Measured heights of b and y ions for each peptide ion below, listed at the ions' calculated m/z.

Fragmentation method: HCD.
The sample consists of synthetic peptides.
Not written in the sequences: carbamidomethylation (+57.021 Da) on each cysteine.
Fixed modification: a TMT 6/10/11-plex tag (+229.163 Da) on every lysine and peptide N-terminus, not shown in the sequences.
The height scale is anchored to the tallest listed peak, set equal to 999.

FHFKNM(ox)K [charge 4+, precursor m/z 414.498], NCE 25
257.652 390 b2++
319.181 100 y3++
331.187 130 b3++
340.213 579 b4+++
376.276 559 y1
377.239 230 b1
378.227 460 b5+++
381.232 230 y5+++
426.918 50 y6+++
427.239 150 b6+++
497.810 460 y4++
509.816 270 b4++
514.298 999 b2
523.311 100 y2
566.837 120 b5++
571.344 250 y5++
637.354 200 y3

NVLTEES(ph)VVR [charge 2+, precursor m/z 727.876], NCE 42
175.119 999 y1
274.187 120 y2
344.213 789 b1
373.256 110 y3
443.282 619 b2
556.366 410 b3
657.413 270 b4
786.456 300 b5
915.498 150 b6

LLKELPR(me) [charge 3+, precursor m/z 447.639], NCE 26
189.135 240 y1
286.187 120 y2
343.254 180 b1
399.271 460 y3
407.302 200 b3++
443.290 160 y5++
456.338 60 b2
471.823 999 b4++
499.832 290 y6++
528.365 769 b5++
576.891 80 b6++

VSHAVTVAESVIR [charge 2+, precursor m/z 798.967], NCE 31
175.119 999 y1
288.203 100 y2
329.239 999 b1
416.271 599 b2
474.303 500 y4
497.798 200 b8++
553.330 400 b3
562.319 300 b9++
605.835 200 b10++
624.367 400 b4
634.852 200 y12++
674.383 200 y6
723.435 200 b5
824.483 200 b6
874.499 400 y8
923.551 200 b7
973.568 500 y9
1044.605 400 y10
1123.631 300 b9
1181.664 300 y11
1268.696 599 y12

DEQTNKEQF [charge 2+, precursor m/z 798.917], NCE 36
345.197 609 b1
474.240 460 b2
587.827 180 b6++
602.298 330 b3
652.348 999 b7++
703.346 210 b4
716.378 779 b8++
817.389 390 b5
894.488 340 y5
995.536 340 y6
1123.594 300 y7
1252.637 470 y8

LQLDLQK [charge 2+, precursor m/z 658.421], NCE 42
343.254 809 b1
376.276 779 y1
471.313 739 b2
487.298 90 y6++
504.334 390 y2
584.397 170 b3
617.418 609 y3
699.424 999 b4
732.445 230 y4
812.508 200 b5
845.529 160 y5
940.567 100 b6
973.588 80 y6

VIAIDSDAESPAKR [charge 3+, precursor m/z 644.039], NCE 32
175.119 100 y1
329.239 220 b1
350.737 70 y4++
394.253 569 y5++
442.323 140 b2
458.774 20 y6++
494.293 999 y7++
513.360 150 b3
551.806 10 y8++
595.322 500 y9++
626.444 130 b4
652.836 60 y10++
700.467 50 y4
709.378 90 y11++
741.471 280 b5
744.896 230 y12++
787.499 50 y5
801.438 410 y13++
828.503 20 b6
878.498 120 b13++
916.541 30 y6
943.530 380 b7
987.578 40 y7
1014.567 50 b8
1102.605 10 y8
1143.609 130 b9
1189.637 20 y9
1230.641 30 b10
1304.664 40 y10
1488.786 10 y12